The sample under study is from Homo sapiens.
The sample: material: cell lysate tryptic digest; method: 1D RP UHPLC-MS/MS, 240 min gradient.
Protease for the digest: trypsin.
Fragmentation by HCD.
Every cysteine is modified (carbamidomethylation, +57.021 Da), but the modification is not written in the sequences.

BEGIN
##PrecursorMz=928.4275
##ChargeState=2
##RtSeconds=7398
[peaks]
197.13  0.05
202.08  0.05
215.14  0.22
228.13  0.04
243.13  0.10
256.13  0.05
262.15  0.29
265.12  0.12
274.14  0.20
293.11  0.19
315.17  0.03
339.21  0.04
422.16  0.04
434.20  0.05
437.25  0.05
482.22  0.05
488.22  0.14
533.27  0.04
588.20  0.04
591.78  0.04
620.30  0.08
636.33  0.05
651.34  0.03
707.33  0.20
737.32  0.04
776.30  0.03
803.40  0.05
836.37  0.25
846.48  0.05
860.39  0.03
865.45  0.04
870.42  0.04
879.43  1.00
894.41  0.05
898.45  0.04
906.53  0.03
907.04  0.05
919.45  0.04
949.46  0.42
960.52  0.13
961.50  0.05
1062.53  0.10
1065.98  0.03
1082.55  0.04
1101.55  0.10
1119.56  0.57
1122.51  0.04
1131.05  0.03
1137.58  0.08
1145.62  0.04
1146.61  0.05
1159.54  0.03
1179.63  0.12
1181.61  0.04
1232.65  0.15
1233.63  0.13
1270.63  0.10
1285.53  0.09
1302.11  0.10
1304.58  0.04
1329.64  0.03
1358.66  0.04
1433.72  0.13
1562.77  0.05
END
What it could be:
* YEESNLGLLESSVGDSR selected as M+1 - 90%
Formula: C77H123N21O32
Calculated mass: 1853.8643 Da
Intensity explained: 53%
Backbone bonds with an ion: 12 of 16
Source protein: Actin-histidine N-methyltransferase (SETD3, Q86TU7)
Taxon: Homo sapiens
Observed mass: 1854.840 Da (M+1 peak)
Order not shown by the fragments: Y1-E2, S4-N5, G14-D15, S16-R17
Ion assignments:
262.15,y2
434.20,y4
533.27,y5
620.30,y6
707.33,y7
836.37,y8
949.46,y9
1062.53,y10
1119.56,y11
1232.65,y12
1433.72,y14
1562.77,y15
293.11,b2
422.16,b3
1101.55,y11-H2O
776.30,b7-NH3
265.12,a2
202.08,SN internal
215.14,LE-CO internal
228.13,NL internal
243.13,LE internal
256.13,SSV-H2O internal
274.14,SSV internal
315.17,SNL internal